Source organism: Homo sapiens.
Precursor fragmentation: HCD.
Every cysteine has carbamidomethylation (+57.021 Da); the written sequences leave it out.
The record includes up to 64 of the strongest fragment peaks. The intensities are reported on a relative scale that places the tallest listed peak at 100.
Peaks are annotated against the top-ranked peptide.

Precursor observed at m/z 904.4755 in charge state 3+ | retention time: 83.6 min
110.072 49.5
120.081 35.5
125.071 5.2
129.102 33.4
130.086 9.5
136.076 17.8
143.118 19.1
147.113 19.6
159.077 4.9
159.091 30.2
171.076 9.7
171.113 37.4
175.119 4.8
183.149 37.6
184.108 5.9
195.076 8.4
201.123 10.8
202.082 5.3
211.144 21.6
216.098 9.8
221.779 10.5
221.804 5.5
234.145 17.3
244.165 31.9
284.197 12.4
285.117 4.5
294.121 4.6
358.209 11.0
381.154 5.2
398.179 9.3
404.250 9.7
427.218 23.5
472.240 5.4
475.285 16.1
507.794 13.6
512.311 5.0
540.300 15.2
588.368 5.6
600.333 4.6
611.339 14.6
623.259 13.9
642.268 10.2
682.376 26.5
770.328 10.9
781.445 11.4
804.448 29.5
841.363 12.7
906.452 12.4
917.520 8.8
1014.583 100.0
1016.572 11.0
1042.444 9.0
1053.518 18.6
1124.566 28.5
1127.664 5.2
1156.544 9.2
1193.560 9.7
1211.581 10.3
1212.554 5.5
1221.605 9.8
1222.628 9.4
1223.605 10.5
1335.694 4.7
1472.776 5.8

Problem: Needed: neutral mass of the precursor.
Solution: 2710.405 Da, which is the difference m/z − 1.00728 multiplied by 3.

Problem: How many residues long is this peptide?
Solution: Number of residues: 26.

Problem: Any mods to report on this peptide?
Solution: The answer is no.

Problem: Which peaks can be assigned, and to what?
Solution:
- 110.072: immonium H
- 120.081: immonium F
- 129.102: y1-18
- 130.086: y1-17
- 143.118: a2
- 147.113: y1
- 159.077: int AS
- 171.113: b2
- 183.149: int IP-28
- 201.123: int IS
- 202.082: int SN
- 211.144: int IP
- 216.098: int NT
- 234.145: y2
- 284.197: b3
- 404.250: y4
- 427.218: int PISE
- 475.285: y5
- 507.794: y10(2+)
- 540.300: int PISEI
- 588.368: y6
- 611.339: int PISEIA
- 623.259: int PDHCI
- 770.328: int PDHCIF
- 804.448: y8
- 906.452: b8
- 917.520: y9
- 1014.583: y10
- 1053.518: b9
- 1124.566: b10
- 1127.664: y11
- 1193.560: b11-18
- 1211.581: b11

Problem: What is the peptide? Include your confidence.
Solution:
* AVIPDHCIFASNTSALPISEIAAVSK	near certain, 99%

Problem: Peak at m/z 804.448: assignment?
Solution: Identity of m/z 804.448: y8 - the last 8 residues (SEIAAVSK), charge 1+.

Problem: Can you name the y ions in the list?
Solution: y1, y2, y4, y5, y6, y8, y9, y10 and y11.

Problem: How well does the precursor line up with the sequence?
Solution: The calculated m/z is 904.4739, so the error is +1.7 ppm.

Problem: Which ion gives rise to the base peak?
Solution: At m/z 1014.583: y10, corresponding to the last 10 residues (PISEIAAVSK), charge 1+.